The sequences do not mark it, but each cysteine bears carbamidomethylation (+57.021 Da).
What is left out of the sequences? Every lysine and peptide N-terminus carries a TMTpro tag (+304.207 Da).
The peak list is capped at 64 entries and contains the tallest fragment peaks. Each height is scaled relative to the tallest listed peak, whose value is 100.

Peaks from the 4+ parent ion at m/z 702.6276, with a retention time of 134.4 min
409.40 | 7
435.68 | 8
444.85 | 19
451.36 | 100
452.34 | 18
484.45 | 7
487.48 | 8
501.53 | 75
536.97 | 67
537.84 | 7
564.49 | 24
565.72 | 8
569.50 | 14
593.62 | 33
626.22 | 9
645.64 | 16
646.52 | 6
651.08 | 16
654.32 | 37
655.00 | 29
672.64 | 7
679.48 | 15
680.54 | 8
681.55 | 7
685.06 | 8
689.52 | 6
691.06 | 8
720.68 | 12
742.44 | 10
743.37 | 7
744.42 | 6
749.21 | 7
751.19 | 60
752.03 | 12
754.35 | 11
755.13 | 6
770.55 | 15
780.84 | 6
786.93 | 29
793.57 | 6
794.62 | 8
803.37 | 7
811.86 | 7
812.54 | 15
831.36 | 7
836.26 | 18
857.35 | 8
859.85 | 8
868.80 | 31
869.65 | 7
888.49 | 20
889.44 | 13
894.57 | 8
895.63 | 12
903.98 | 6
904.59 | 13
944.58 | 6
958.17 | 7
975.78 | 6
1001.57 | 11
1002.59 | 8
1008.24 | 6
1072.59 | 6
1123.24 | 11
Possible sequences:
* GGEDGPAIAIDLSGINETNDLK: very high, 99%
Theoretical neutral mass: 2806.4846 Da | Precursor mass error: -1.2 ppm | Intensity explained: 62% | Bonds covered: 12 of 21 | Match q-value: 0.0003 | Source protein: Plastin-1 (PLS1, Q14651) | Protein's organism: Homo sapiens
Ion assignments: y1 451.36 | y1 iso1 452.34 | b8^2 501.53 | b9^2 536.97 | y2 564.49 | y7^2 569.50 | b10^2 593.62 | b11^2 651.08 | y9^2 654.32 | y3 679.48 | y3 iso1 680.54 | b13^2 751.19 | y11^2 754.35 | b14-H2O^2 770.55 | y4 793.57 | b15^2 836.26 | y13^2 868.80 | b7 888.49 | b7 iso1 889.44 | y5 894.57 | y14^2 903.98 | b8 1001.57 | b8 iso1 1002.59 | b18^2 1008.24 | b9 1072.59

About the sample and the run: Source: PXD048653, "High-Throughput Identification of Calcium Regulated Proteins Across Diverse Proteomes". Sample source (organism): Homo sapiens. Sample details: strain: HEK293T; material: cell lysate, soluble fraction after heating; treatment: thermal gradient 42-62 °C (PISA); fraction: 2. Proteolytic enzyme: trypsin. Instrument: Orbitrap Eclipse, CID. Fragment masses are of low resolution, good to about 0.5 m/z.